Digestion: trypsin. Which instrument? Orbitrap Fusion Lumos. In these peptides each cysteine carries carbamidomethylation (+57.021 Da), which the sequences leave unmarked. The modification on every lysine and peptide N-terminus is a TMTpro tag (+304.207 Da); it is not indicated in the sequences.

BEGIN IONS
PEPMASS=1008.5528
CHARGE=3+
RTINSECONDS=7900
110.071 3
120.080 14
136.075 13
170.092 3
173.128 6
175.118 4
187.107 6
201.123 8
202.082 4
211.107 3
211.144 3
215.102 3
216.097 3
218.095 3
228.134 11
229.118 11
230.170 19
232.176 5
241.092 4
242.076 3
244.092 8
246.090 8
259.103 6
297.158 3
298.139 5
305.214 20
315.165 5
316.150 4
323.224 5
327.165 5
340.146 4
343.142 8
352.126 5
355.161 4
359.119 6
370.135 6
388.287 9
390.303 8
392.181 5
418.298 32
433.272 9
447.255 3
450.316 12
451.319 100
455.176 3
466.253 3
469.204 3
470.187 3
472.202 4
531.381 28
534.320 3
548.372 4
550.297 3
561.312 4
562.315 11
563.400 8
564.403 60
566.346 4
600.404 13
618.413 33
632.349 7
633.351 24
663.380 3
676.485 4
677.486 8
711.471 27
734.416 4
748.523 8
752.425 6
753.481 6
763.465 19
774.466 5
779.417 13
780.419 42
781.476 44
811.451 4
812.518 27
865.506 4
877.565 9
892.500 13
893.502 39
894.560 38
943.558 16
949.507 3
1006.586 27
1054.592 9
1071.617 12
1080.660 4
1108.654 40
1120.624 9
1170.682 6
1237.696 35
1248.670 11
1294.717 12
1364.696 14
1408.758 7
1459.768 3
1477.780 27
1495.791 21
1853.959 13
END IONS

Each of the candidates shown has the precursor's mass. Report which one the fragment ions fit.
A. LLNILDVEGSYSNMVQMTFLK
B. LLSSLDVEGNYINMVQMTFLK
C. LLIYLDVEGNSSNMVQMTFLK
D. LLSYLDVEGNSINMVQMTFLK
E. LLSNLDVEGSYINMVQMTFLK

D, peptide LLSYLDVEGNSINMVQMTFLK.

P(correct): 0.99
Fragment matches: 120.08: immonium F; 136.08: immonium Y; 173.13: int LS-CO; 187.11: int DV-CO; 201.12: int LS; 202.08: int NS; 215.10: int DV; 218.10: int NM-CO; 228.13: int IN; 229.12: int LD; 241.09: int GNS-H2O; 246.09: int NM; 259.10: int GNS; 297.16: int NSI-H2O; 305.21: cleaved tag; 315.17: int NSI; 390.30: a1; 392.18: int YLD; 418.30: b1; 451.32: y1; 531.38: b2; 564.40: y2; 600.40: b3-H2O; 618.41: b3; 711.47: y3; 753.48: a4; 763.47: b4-H2O; 781.48: b4; 812.52: y4; 894.56: b5; 943.56: y5; 1054.59: y6-NH3; 1071.62: y6; 1080.66: a7; 1108.65: b7; 1170.68: y7; 1237.70: b8; 1294.72: b9; 1408.76: b10; 1477.78: b11-H2O; 1495.79: b11; 1853.96: b14